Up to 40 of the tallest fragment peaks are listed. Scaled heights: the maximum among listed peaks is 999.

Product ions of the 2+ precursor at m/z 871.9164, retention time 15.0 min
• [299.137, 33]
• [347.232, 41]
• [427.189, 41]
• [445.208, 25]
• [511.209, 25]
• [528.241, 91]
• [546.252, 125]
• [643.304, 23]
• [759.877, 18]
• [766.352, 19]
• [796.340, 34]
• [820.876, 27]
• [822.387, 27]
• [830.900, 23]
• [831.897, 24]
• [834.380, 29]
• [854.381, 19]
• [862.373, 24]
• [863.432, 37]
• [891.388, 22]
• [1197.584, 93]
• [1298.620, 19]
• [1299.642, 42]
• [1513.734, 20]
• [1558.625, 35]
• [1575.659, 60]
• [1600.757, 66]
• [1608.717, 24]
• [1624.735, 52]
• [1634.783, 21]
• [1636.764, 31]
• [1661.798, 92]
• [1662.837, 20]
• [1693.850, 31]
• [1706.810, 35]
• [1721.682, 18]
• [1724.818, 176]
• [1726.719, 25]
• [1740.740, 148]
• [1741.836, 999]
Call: AASSQTPTM(+15.99)CTTTVTVK
Probability correct: 0.90
Modifications: oxidation on M9
Precursor error: -2.5 ppm
Neutral mass: 1741.818 Da
Order not fixed by the main ion series: S4-Q5, T8-M9, C10-V14, T15-K17
Peak labels: 546.25 [b6], 1197.58 [y11], 528.24 [b6-H2O], 1600.76 [y15], 427.19 [b5-H2O], 347.23 [y3], 299.14 [b4-H2O], 445.21 [b5], 643.30 [b7], 891.39 [b9], 1513.73 [y14], 1298.62 [y12]

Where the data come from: Digestion enzyme: trypsin. MS/MS acquired on timsTOF Pro.